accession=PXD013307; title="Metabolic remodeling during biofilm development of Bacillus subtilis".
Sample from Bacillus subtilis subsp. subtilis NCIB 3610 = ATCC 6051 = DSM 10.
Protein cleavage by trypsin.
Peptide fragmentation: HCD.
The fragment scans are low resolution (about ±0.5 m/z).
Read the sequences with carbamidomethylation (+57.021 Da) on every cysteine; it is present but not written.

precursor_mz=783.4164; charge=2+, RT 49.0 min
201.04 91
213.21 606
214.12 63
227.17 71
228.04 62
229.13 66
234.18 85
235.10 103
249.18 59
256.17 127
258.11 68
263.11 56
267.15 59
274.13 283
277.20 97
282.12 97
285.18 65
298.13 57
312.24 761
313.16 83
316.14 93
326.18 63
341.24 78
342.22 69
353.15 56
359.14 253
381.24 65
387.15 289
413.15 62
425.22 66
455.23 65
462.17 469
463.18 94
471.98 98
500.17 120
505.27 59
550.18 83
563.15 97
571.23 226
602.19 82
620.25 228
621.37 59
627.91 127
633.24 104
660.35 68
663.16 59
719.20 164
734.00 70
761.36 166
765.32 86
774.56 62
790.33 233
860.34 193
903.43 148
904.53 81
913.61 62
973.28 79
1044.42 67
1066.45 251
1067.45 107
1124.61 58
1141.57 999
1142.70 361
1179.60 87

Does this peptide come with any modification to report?
Nope.

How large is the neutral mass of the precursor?
The neutral mass is 1564.818 Da, from (m/z − 1.00728) × 2.

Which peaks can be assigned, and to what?
234.18: y_2 +SK
462.17: y_4 +PM
563.15: y_5 +T
620.25: y_6 +G
719.20: y_7 +V
790.33: y_8 +A
903.43: y_9 +I
1066.45: y_10 +Y
1179.60: y_11 +I
274.13: b_3 +ASD
387.15: b_4 +I
500.17: b_5 +I
663.16: b_6 +Y
602.19: y_6-H2O
256.17: b_3-H2O
359.14: a_4
774.56: p-H2O++
463.18: y_4 M+1
621.37: y_6 M+1
904.53: y_9 M+1
1067.45: y_10 M+1

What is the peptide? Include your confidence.
ASDIIYIAVGTPMSK
Estimated probability: 99%

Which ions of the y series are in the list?
y2, y4, y5, y6, y7, y8, y9, y10 and y11.